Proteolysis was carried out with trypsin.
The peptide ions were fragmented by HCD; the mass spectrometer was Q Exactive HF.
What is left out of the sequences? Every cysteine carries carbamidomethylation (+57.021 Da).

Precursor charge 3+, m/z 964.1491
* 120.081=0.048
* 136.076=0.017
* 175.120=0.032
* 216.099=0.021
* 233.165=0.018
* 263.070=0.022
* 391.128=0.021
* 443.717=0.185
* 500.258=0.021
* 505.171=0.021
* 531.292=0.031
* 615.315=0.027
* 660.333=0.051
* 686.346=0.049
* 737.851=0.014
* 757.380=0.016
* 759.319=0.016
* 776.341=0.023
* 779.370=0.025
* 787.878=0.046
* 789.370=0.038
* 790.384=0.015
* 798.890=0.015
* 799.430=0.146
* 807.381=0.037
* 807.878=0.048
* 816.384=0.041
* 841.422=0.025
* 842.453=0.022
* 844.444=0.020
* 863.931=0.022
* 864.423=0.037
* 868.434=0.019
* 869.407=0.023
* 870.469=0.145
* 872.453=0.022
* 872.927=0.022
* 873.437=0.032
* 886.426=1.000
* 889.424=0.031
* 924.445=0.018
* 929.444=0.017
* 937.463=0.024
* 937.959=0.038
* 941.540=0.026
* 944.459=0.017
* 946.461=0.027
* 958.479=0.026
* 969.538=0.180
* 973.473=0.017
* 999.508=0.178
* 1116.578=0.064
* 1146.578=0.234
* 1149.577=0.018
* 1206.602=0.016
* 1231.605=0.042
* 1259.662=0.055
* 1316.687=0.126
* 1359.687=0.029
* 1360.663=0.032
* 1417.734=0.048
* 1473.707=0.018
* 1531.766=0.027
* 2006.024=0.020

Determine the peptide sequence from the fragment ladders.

Precursor: m/z 964.1491; charge: 3+; neutral mass: 2889.425 Da.

y ions, from the C-terminus, starting at water plus a proton (19.018):
y1 175.120: +156.102 = R
y? 531.292: +356.172 = an open gap
y? 660.333: +129.041 = E
y? 789.370: +129.037 = E
y? 886.426: +97.056 = P
y? 999.508: +113.082 = L/I
y? 1146.578: +147.070 = F
y? 1259.662: +113.084 = L/I
y? 1316.687: +57.025 = G
y? 1417.734: +101.047 = T
y? 1531.766: +114.032 = N
Remainder from the last y ion to MH+: 1358.67 = an open gap

b ladder, read from the N-terminal end, beginning with a proton (1.007):
b? 615.315: +614.308 = an open gap
b? 686.346: +71.031 = A
b? 799.430: +113.084 = L/I
b? 870.469: +71.039 = A
b? 969.538: +99.069 = V
b? 1116.578: +147.040 = M(+15.99)
b? 1231.605: +115.027 = D
b? 1473.707: +242.102 = perhaps N + Q (order unknown)

b 1231.605 plus y 1531.766 differs from the neutral mass plus two protons by 128.07 = Q

From these steps alone: <614.308>ALAVM[Oxidation]DQNTGLFLPEE<356.172>R. L is written for L/I.

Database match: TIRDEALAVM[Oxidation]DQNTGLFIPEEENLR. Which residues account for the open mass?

TIRDE weighs 614.302, for the gap of 614.308.
ENL weighs 356.170, for the gap of 356.172.
Its calculated mass is 2889.418 Da, and the precursor gives 2889.425.

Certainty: very strong, 99%
What each peak is: 175.120 [y1], 531.292 [y4], 660.333 [y5], 789.370 [y6], 886.426 [y7], 443.717 [y7^2], 999.508 [y8], 500.258 [y8^2], 1146.578 [y9], 1259.662 [y10], 1316.687 [y11], 1417.734 [y12], 1531.766 [y13], 615.315 [b5], 686.346 [b6], 799.430 [b7], 870.469 [b8], 969.538 [b9], 1116.578 [b10], 1231.605 [b11], 1473.707 [b13], 787.878 [b14^2], 816.384 [b15^2], 872.927 [b16^2], 946.461 [b17^2], 869.407 [y7-NH3], 757.380 [y13-H2O^2], 779.370 [b14-NH3^2], 807.381 [b15-H2O^2], 807.878 [b15-NH3^2], 863.931 [b16-H2O^2], 864.423 [b16-NH3^2], 937.463 [b17-H2O^2], 937.959 [b17-NH3^2], 941.540 [a9], 958.479 [prec-NH3^3], 216.099 [int. NT], 263.070 [int. M[Oxidation]D], 391.128 [int. M[Oxidation]DQ], 505.171 [int. M[Oxidation]DQN], 120.081 [imm(F)], 873.437 [b16^2 isotope]